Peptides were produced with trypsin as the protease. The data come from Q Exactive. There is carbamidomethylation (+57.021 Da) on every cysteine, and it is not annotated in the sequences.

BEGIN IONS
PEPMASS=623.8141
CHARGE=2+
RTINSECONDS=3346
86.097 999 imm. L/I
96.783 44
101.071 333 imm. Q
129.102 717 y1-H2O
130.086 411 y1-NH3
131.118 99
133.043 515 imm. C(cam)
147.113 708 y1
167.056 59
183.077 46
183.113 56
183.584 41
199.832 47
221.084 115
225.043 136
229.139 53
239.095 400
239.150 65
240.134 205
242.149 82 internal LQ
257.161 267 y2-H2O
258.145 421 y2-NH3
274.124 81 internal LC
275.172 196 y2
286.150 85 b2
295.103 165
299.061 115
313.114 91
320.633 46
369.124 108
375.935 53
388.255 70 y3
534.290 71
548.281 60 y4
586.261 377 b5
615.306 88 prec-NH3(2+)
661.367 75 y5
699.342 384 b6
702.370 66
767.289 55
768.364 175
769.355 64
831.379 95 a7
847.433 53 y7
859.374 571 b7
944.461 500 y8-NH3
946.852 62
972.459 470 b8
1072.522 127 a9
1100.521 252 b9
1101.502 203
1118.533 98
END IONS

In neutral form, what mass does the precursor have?
It is 1245.614 Da, since (m/z − 1.00728) × 2 gives that value.

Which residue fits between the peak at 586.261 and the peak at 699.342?
The difference is 113.081, which corresponds to leucine or isoleucine (L/I), residue mass 113.084.

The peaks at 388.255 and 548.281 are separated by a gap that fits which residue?
For a gap of 160.026, the match is cysteine (C) with carbamidomethylation, with residue mass 160.031.

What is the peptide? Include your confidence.
(ac)-SRNGELCLQK [0.99]

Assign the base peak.
The ion imm. L/I accounts for m/z 86.097: the immonium ion of leucine or isoleucine.